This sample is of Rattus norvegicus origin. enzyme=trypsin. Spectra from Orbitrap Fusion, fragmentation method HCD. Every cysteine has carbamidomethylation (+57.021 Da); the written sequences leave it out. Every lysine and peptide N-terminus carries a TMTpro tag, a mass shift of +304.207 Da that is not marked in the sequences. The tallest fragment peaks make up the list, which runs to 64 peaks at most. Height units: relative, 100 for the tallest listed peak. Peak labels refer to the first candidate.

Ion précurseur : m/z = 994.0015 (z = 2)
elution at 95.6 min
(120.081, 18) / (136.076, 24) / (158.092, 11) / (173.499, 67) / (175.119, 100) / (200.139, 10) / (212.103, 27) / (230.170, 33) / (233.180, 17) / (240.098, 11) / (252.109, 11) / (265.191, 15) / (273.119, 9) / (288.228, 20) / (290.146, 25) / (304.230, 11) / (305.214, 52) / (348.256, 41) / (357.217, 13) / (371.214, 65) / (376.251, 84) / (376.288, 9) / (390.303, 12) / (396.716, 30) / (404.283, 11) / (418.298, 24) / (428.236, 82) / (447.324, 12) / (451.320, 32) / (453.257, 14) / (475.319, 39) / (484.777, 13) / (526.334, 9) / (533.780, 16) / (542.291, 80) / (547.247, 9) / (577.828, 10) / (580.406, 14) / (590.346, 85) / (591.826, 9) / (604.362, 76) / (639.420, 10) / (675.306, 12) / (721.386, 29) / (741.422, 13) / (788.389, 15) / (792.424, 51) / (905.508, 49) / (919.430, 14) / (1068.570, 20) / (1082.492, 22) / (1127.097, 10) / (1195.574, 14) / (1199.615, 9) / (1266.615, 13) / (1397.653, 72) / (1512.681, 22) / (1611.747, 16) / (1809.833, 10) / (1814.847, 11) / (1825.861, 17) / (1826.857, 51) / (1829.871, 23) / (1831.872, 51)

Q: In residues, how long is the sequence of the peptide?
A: Its length is 14 residues.

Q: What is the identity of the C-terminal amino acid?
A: Arginine, symbol R.

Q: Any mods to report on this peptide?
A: The answer is no.

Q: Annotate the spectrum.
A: 136.076 [Imm-Y], 158.092 [y1-NH3], 175.119 [y1], 273.119 [y2-NH3], 290.146 [y2], 305.214 [intact tag], 348.256 [a1], 376.251 [b1], 447.324 [a2], 475.319 [b2], 547.247 [y4], 590.346 [b3], 675.306 [y5], 721.386 [b4], 788.389 [y6], 792.424 [b5], 905.508 [b6], 919.430 [y7], 1068.570 [b7], 1082.492 [y8], 1195.574 [y9], 1199.615 [b8], 1266.615 [y10], 1397.653 [y11], 1512.681 [y12], 1611.747 [y13]

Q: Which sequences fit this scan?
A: AVDMALYMLQQEDR
Assignment confidence: secure

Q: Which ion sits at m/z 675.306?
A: m/z 675.306 corresponds to y5, i.e. the last 5 residues (QQEDR), charge 1+.

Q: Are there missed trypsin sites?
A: Missed cleavages: none.

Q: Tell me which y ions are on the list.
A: y1, y2, y4, y5, y6, y7, y8, y9, y10, y11, y12 and y13.